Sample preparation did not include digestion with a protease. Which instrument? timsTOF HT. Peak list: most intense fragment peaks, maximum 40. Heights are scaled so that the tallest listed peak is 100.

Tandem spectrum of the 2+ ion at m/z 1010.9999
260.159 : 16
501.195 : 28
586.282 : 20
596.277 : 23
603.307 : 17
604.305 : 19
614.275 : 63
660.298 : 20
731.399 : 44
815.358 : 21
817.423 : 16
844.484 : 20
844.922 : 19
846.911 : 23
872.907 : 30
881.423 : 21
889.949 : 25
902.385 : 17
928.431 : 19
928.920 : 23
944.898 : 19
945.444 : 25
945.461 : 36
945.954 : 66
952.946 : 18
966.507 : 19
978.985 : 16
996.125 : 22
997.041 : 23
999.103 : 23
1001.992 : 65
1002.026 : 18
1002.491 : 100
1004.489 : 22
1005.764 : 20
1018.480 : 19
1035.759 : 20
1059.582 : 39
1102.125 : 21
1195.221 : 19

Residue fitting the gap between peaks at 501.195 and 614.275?
A gap of 113.080 fits leucine or isoleucine (L/I), residue mass 113.084.

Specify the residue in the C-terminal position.
Leucine or isoleucine (L/I).

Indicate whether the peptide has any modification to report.
Negative.

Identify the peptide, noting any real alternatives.
GEEGQLNSFSQLKSQGAQL
Est. probability: 99%
Other candidates: none found

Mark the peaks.
y2 260.159
b5 501.195
y6-NH3 586.282
b6-H2O 596.277
y6 603.307
b6 614.275
y7 731.399
b8 815.358
y8 844.484
y16-NH3^2 844.922
b17-NH3^2 872.907
b17^2 881.423
b18^2 945.461
b18^2 13C 945.954
prec-H2O^2 1001.992
prec-NH3^2 1002.491
y10 1059.582

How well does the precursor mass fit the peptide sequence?
A theoretical m/z of 1011.0004 puts the error at -0.4 ppm.

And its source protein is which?
Svs2 protein (Semg1, Q3B802), residues 222 to 240 (other genes whose proteins hold it: 1).

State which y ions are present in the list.
y2, y6, y7, y8 and y10.

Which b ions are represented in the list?
b5, b6, b8, b17 and b18.